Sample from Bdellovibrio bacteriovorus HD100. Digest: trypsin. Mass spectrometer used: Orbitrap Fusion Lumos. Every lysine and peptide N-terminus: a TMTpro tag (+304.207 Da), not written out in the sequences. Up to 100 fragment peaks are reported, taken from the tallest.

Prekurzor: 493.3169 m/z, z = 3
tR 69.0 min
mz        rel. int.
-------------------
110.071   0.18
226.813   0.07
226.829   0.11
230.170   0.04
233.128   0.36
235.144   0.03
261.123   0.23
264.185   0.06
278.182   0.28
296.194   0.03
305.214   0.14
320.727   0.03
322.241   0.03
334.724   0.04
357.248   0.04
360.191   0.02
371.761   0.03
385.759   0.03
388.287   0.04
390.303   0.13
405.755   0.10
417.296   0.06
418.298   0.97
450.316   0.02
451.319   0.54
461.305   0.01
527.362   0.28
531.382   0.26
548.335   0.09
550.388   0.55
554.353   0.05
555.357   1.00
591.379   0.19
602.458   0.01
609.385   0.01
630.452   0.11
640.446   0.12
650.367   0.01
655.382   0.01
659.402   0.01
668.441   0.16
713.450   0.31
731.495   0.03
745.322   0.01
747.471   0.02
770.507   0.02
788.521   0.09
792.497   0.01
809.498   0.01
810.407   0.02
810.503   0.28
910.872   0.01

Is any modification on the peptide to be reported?
None to report.

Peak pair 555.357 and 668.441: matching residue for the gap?
Observed 113.084, residue mass 113.084, matched to leucine or isoleucine (L/I).

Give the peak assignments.
451.319 y1, 550.388 y2, 713.450 y3, 810.503 y4, 405.755 y4++, 418.298 b1, 555.357 b2, 278.182 b2++, 668.441 b3, 334.724 b3++, 792.497 y4-H2O, 390.303 a1, 527.362 a2, 640.446 a3, 233.128 int(PY-CO), 261.123 int(PY), 360.191 int(PYV), 110.071 Imm-H, 305.214 tag ion

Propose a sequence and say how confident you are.
LHIPYVK [almost certain]

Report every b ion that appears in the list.
b1, b2 and b3.